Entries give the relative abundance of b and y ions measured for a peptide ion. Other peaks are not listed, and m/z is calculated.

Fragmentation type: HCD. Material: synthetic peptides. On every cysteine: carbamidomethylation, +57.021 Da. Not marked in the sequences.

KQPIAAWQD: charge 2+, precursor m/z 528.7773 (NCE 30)
134.04 80 y1
257.16 130 b2
262.10 430 y2
305.19 20 b6++
354.21 40 b3
398.23 130 b7++
448.18 120 y3
462.26 30 b8++
467.30 180 b4
538.33 220 b5
590.26 30 y5
609.37 999 b6
795.45 450 b7
800.39 120 y7
923.51 20 b8

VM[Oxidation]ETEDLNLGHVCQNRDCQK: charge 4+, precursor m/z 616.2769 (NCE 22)
247.11 333 b2
696.32 222 y17+++
701.31 111 y11++
739.33 999 y18+++
788.34 111 y19+++

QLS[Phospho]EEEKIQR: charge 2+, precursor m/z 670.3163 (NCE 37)
175.12 769 y1
242.15 120 b2
303.18 719 y2
401.72 50 y6++
409.15 30 b3
416.26 779 y3
466.25 20 y7++
544.36 819 y4
673.40 999 y5
802.44 889 y6
931.48 340 y7
1098.48 40 y8

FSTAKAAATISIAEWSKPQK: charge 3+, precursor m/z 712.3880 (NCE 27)
147.11 333 y1
372.22 666 y3
487.26 500 y8++
500.32 166 y4
525.28 500 b11++
543.80 166 y9++
587.35 500 y5
606.32 166 b6
617.35 166 b13++
677.36 166 b7
748.40 166 b8
773.43 833 y6
800.94 500 y15++
849.45 500 b9
864.99 333 y16++
902.47 833 y7
951.03 166 y18++
962.53 166 b10
973.51 999 y8
1049.56 500 b11
1086.59 166 y9
1362.73 166 b14

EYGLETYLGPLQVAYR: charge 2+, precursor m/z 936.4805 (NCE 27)
175.12 40 y1
293.11 40 b2
338.18 50 y2
350.13 130 b3
409.22 110 y3
508.29 80 y4
592.26 60 b5
636.35 50 y5
693.31 50 b6
846.48 330 y7
856.37 70 b7
903.50 999 y8
969.46 50 b8
1016.59 460 y9
1026.48 20 b9
1179.65 230 y10
1280.70 270 y11
1409.74 180 y12
1579.85 30 y14

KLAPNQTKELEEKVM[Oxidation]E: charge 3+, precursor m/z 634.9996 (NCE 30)
148.06 74 y1
242.19 185 b2
262.66 37 b5++
295.10 500 y2
313.22 351 b3
394.16 167 y3
505.79 222 b9++
522.26 148 y4
562.33 111 b10++
575.79 92 y9++
626.31 111 y10++
651.30 185 y5
652.38 55 b6
691.37 92 b12++
747.36 111 y12++
753.43 148 b7
755.42 167 b13++
780.34 222 y6
795.89 980 y13++
804.95 167 b14++
831.41 999 y14++
881.52 55 b8
887.95 425 y15++
893.43 259 y7
1022.47 167 y8
1150.57 74 y9
1251.61 37 y10

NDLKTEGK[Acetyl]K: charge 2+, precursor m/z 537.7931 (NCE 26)
147.11 170 y1
230.08 360 b2
317.22 30 y2
343.16 310 b3
366.72 80 y6++
374.24 180 y3
423.26 999 y7++
480.77 210 y8++
503.28 80 y4
572.30 40 b5
604.33 689 y5
701.35 40 b6
732.43 490 y6
758.37 20 b7
845.51 240 y7
928.47 130 b8
960.54 30 y8

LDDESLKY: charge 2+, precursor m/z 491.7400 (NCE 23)
182.08 539 y1
229.12 539 b2
310.18 170 y2
344.15 110 b3
423.26 50 y3
473.19 80 b4
510.29 190 y4
560.22 70 b5
639.33 150 y5
673.30 140 b6
754.36 999 y6
869.39 889 y7

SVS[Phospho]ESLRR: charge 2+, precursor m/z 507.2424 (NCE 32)
175.12 999 y1
187.11 310 b2
266.17 589 y4++
330.69 629 y5++
414.19 280 y6++
531.34 220 y4
660.38 130 y5
827.38 150 y6

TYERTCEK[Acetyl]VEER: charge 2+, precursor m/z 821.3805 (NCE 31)
175.12 619 y1
265.12 180 b2
304.16 999 y2
394.16 40 b3
433.20 60 y3
532.27 80 y4
550.26 110 b4
555.75 50 b8++
624.80 659 y9++
689.33 130 y10++
702.38 340 y5
770.86 50 y11++
811.34 50 b6
831.42 70 y6
940.38 290 b7
991.45 240 y7
1092.50 490 y8
1110.49 220 b8
1209.56 280 b9
1338.60 679 b10
1467.64 310 b11